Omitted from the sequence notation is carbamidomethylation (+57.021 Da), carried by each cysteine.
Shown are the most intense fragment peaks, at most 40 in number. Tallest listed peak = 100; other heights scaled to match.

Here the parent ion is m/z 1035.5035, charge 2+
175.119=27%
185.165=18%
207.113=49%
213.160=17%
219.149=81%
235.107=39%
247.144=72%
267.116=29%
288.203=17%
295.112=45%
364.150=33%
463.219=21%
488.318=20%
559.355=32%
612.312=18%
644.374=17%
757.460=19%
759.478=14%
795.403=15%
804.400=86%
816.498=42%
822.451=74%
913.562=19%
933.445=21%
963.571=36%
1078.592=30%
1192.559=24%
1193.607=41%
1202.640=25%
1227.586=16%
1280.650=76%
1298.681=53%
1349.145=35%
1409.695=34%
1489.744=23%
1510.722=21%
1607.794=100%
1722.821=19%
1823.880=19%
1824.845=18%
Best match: FVTDPTESDDFGSIASILR (prob. 0.99)
Modified residues: none
Molecular formula: C91H140N22O33
Precursor error: -1.4 ppm
Intensity explained: 56%
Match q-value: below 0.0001
Source protein: Uncharacterized protein (100120884, A0A7M7G601)
Residues: 156-174
Residues the ladder does not order: F1-V2, P5-T6, S13-I14, S16-I17
Assignments: y15 at 1607.794, y15(2+) at 804.400, a2 at 219.149, y12 at 1280.650, b2 at 247.144, y8 at 816.498, y11 at 1193.607, y9 at 963.571, y13 at 1409.695, y5 at 559.355, y10 at 1078.592, y1 at 175.119, b4 at 463.219, y4 at 488.318, y16 at 1722.821, y17 at 1823.880, y2 at 288.203, y15-H2O(2+) at 795.403, y7 at 759.478

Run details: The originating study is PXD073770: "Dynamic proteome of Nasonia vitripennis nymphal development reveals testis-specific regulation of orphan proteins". The specimen is from Nasonia vitripennis. Enzyme: trypsin. The mass spectrometer used for acquisition was Q Exactive HF.